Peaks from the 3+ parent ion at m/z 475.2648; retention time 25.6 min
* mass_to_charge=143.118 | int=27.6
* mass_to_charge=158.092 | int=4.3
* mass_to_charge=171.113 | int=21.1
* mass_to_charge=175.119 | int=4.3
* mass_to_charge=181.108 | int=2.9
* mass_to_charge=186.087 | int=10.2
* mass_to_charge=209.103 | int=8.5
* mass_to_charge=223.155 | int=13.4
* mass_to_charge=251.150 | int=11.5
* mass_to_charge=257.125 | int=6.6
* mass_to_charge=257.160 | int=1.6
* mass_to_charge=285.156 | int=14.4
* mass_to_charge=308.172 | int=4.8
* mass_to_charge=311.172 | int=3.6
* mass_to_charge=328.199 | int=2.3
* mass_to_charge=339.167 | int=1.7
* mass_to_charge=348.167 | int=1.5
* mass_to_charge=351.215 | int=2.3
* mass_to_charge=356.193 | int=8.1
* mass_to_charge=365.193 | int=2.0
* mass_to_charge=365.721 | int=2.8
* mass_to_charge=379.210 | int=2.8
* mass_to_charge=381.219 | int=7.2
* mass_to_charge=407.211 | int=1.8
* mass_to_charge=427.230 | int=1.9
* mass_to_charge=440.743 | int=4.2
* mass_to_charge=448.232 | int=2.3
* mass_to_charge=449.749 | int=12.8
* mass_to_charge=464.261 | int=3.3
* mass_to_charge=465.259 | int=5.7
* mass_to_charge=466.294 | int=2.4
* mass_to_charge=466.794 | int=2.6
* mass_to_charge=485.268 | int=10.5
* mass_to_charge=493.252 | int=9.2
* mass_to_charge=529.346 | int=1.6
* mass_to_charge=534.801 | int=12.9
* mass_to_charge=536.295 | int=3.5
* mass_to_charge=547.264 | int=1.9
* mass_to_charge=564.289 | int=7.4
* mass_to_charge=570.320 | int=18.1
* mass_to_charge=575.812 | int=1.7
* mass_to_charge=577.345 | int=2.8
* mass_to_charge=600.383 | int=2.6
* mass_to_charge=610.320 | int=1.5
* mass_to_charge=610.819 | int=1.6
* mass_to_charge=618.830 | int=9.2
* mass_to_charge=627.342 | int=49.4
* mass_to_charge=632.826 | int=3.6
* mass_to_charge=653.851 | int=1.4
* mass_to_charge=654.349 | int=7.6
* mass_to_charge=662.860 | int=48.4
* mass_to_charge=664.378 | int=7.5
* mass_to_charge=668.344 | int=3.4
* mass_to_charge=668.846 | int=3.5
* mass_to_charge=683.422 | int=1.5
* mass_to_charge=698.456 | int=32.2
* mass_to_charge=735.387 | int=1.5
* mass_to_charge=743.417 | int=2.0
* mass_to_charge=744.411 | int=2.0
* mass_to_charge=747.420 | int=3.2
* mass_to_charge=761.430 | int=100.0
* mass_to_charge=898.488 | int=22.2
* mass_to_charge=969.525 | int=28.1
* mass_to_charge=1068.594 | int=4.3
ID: VANAVAHPSIVW[Trp->Kynurenin]R
Reliability: strong, 90%
Alternative assignments: none
PTMs: oxidation to kynurenine on W12; Elemental formula: C64H102N20O17; Monoisotopic mass: 1422.7732 Da; Mass error: -0.4 ppm; Intensity explained: 79%; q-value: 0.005; Protein match: D-alanyl-D-alanine carboxypeptidase (FEAC_08450, A0A0D8FWD0); Protein's organism: Ferrimicrobium acidiphilum
What each peak is:
* mass_to_charge=143.118 | int=27.6 | id=a2
* mass_to_charge=158.092 | int=4.3 | id=y1-NH3
* mass_to_charge=171.113 | int=21.1 | id=b2
* mass_to_charge=175.119 | int=4.3 | id=y1
* mass_to_charge=181.108 | int=2.9 | id=internal AH-CO
* mass_to_charge=186.087 | int=10.2 | id=internal AN
* mass_to_charge=209.103 | int=8.5 | id=internal AH
* mass_to_charge=223.155 | int=13.4 | id=unknown
* mass_to_charge=251.150 | int=11.5 | id=unknown
* mass_to_charge=257.125 | int=6.6 | id=internal ANA
* mass_to_charge=257.160 | int=1.6 | id=a3
* mass_to_charge=285.156 | int=14.4 | id=b3
* mass_to_charge=308.172 | int=4.8 | id=internal VAH
* mass_to_charge=311.172 | int=3.6 | id=unknown
* mass_to_charge=328.199 | int=2.3 | id=a4
* mass_to_charge=339.167 | int=1.7 | id=b4-NH3
* mass_to_charge=348.167 | int=1.5 | id=y2-NH3
* mass_to_charge=351.215 | int=2.3 | id=unknown
* mass_to_charge=356.193 | int=8.1 | id=b4
* mass_to_charge=365.193 | int=2.0 | id=y2
* mass_to_charge=365.721 | int=2.8 | id=unknown
* mass_to_charge=379.210 | int=2.8 | id=internal AVAH
* mass_to_charge=381.219 | int=7.2 | id=y6++
* mass_to_charge=407.211 | int=1.8 | id=unknown
* mass_to_charge=427.230 | int=1.9 | id=unknown
* mass_to_charge=440.743 | int=4.2 | id=y7-H2O++
* mass_to_charge=448.232 | int=2.3 | id=unknown
* mass_to_charge=449.749 | int=12.8 | id=y7++
* mass_to_charge=464.261 | int=3.3 | id=y3
* mass_to_charge=465.259 | int=5.7 | id=unknown
* mass_to_charge=466.294 | int=2.4 | id=unknown
* mass_to_charge=466.794 | int=2.6 | id=unknown
* mass_to_charge=485.268 | int=10.5 | id=y8++
* mass_to_charge=493.252 | int=9.2 | id=unknown
* mass_to_charge=529.346 | int=1.6 | id=unknown
* mass_to_charge=534.801 | int=12.9 | id=y9++
* mass_to_charge=536.295 | int=3.5 | id=unknown
* mass_to_charge=547.264 | int=1.9 | id=unknown
* mass_to_charge=564.289 | int=7.4 | id=unknown
* mass_to_charge=570.320 | int=18.1 | id=y10++
* mass_to_charge=575.812 | int=1.7 | id=unknown
* mass_to_charge=577.345 | int=2.8 | id=y4
* mass_to_charge=600.383 | int=2.6 | id=unknown
* mass_to_charge=610.320 | int=1.5 | id=unknown
* mass_to_charge=610.819 | int=1.6 | id=unknown
* mass_to_charge=618.830 | int=9.2 | id=y11-NH3++
* mass_to_charge=627.342 | int=49.4 | id=y11++
* mass_to_charge=632.826 | int=3.6 | id=unknown
* mass_to_charge=653.851 | int=1.4 | id=y12-H2O++
* mass_to_charge=654.349 | int=7.6 | id=y12-NH3++
* mass_to_charge=662.860 | int=48.4 | id=y12++
* mass_to_charge=664.378 | int=7.5 | id=y5
* mass_to_charge=668.344 | int=3.4 | id=unknown
* mass_to_charge=668.846 | int=3.5 | id=unknown
* mass_to_charge=683.422 | int=1.5 | id=unknown
* mass_to_charge=698.456 | int=32.2 | id=unknown
* mass_to_charge=735.387 | int=1.5 | id=unknown
* mass_to_charge=743.417 | int=2.0 | id=y6-H2O
* mass_to_charge=744.411 | int=2.0 | id=y6-NH3
* mass_to_charge=747.420 | int=3.2 | id=unknown
* mass_to_charge=761.430 | int=100.0 | id=y6
* mass_to_charge=898.488 | int=22.2 | id=y7
* mass_to_charge=969.525 | int=28.1 | id=y8
* mass_to_charge=1068.594 | int=4.3 | id=y9

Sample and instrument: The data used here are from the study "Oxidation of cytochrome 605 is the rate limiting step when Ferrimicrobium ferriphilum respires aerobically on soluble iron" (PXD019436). Origin (species): Ferrimicrobium acidiphilum DSM 19497. Sample conditions: strain: DSM 19497; material: cells. Proteolytic enzyme: trypsin. Peptides were fragmented with HCD and the spectra were recorded on Orbitrap Fusion.